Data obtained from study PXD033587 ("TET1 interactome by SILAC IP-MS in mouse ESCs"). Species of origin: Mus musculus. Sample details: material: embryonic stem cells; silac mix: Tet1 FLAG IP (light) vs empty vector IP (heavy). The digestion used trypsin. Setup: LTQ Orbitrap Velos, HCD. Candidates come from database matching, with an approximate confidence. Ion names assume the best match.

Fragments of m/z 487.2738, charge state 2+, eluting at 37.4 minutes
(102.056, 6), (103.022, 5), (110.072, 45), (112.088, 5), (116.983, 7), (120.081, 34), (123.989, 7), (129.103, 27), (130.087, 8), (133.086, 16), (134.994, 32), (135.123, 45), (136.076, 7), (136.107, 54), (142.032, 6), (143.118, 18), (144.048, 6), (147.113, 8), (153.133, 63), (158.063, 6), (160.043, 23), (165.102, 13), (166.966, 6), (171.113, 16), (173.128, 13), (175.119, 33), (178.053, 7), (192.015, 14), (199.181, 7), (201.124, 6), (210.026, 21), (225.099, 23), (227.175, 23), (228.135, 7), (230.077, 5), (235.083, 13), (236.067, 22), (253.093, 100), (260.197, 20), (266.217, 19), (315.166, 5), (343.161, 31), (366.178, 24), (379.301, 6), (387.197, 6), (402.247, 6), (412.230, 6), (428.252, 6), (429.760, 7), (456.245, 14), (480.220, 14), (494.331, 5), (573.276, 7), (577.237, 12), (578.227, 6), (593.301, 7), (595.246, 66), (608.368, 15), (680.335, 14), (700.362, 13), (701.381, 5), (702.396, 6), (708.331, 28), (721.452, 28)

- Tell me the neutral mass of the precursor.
  Evaluating 2 × (m/z − 1.00728) gives 972.533 Da.

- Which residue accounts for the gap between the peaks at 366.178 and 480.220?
  The spacing comes out at 114.042. That corresponds to asparagine (N), residue mass 114.043.

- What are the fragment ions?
  153.133 is y1+ +K[+6.0201], 266.217 is y2+ +I, 379.301 is y3+ +I, 494.331 is y4+ +D, 608.368 is y5+ +N, 721.452 is y6+ +I, 429.760 is y7++ +H, 253.093 is b2+ +DH, 366.178 is b3+ +I, 480.220 is b4+ +N, 595.246 is b5+ +D, 708.331 is b6+ +I, 135.123 is y1-H2O+, 136.107 is y1-NH3+, 235.083 is b2-H2O+, 577.237 is b5-H2O+, 225.099 is a2+, 680.335 is a6+, 199.181 is internal-II-CO, 227.175 is internal-II, 228.135 is internal-IN, 230.077 is internal-ND, 343.161 is internal-IND, 456.245 is internal-INDI, 110.072 is Imm-H

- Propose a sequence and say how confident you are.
  - DHINDIIK[+6.0201]	99%

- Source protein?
  Ras GTPase-activating-like protein IQGAP1 (Iqgap1, Q9JKF1), residues 834 to 841.